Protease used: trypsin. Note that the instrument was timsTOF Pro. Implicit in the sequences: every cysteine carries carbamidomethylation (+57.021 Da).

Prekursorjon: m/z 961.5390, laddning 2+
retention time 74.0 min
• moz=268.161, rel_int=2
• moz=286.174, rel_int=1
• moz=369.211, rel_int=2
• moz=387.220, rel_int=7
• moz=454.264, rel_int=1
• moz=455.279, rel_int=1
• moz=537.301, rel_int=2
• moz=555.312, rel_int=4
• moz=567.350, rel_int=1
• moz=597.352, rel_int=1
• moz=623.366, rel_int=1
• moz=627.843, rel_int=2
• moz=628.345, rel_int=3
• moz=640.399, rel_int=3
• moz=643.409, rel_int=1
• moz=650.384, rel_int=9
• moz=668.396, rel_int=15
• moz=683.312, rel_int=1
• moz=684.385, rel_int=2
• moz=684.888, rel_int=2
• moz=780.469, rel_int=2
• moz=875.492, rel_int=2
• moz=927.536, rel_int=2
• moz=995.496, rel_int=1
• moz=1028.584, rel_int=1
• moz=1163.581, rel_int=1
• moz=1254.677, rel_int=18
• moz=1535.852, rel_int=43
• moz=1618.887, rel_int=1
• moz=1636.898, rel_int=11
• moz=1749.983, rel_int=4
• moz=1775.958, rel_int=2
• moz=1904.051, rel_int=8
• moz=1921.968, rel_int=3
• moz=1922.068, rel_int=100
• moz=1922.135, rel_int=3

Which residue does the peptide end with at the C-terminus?
It is lysine (K).

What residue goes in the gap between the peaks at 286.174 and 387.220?
It works out to 101.046, which fits threonine (T) (residue mass 101.048).

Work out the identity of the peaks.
{"268.16": "b3-H2O", "286.17": "b3", "369.21": "b4-H2O", "387.22": "b4", "537.30": "b6-H2O", "555.31": "b6", "627.84": "y11++", "628.35": "y11++ 13C", "640.40": "a7", "643.41": "y6", "650.38": "b7-H2O", "668.40": "b7", "683.31": "int PETFHA", "684.39": "y12++", "684.89": "y12++ 13C", "780.47": "y7", "875.49": "y16++", "927.54": "y8", "1028.58": "y9", "1254.68": "y11", "1535.85": "y14", "1618.89": "y15-H2O", "1636.90": "y15", "1749.98": "y16", "1775.96": "b17", "1922.07": "precursor"}

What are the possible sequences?
ATLTPALPETFHAAQLLK - very strong, 99%

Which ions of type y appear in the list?
y6, y7, y8, y9, y11, y12, y14, y15 and y16.

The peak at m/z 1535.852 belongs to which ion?
m/z 1535.852 is y14: the last 14 residues (PALPETFHAAQLLK), charge 1+.